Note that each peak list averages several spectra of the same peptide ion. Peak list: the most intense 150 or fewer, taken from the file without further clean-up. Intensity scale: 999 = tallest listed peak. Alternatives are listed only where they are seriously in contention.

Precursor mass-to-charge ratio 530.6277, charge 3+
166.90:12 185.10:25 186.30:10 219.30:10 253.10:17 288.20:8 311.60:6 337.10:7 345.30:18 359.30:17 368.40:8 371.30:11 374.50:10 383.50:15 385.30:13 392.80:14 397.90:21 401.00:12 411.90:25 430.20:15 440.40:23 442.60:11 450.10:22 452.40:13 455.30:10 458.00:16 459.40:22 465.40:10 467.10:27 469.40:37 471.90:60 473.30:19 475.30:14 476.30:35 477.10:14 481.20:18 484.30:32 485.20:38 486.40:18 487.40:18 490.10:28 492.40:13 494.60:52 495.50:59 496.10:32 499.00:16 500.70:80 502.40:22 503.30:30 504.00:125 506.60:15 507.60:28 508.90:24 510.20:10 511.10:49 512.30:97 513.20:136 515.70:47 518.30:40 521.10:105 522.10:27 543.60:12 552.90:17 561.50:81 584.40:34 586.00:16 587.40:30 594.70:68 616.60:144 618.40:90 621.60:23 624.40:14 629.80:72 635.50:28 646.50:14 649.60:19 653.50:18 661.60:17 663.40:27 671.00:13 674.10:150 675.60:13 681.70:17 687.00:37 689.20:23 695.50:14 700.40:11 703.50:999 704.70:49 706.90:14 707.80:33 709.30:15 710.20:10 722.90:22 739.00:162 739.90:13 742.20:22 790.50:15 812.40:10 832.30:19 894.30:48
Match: IAFAYLSQLDAHLK, 90%
Molecular formula: C75H116N18O20 | Monoisotopic mass: 1588.8613 Da | Explained intensity: 38% | Protein match: Uncharacterized NOC2 family protein C1B3.09c (SPAC1B3.09c, O13874) | Location: 278-291 | Organism: Schizosaccharomyces pombe | Order taken from the database: A4-Y5, L6-D10, A11-K14
Peak labels: 513.20 (y9²⁺) | 629.80 (y11²⁺) | 703.50 (y12²⁺) | 739.00 (y13²⁺) | 185.10 (b2) | 561.50 (b10²⁺) | 504.00 (y9-H2O²⁺ or b9²⁺)

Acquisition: The analysed material came from Schizosaccharomyces pombe. Precursor fragmentation: CID. Fragment tolerance: 0.5 m/z.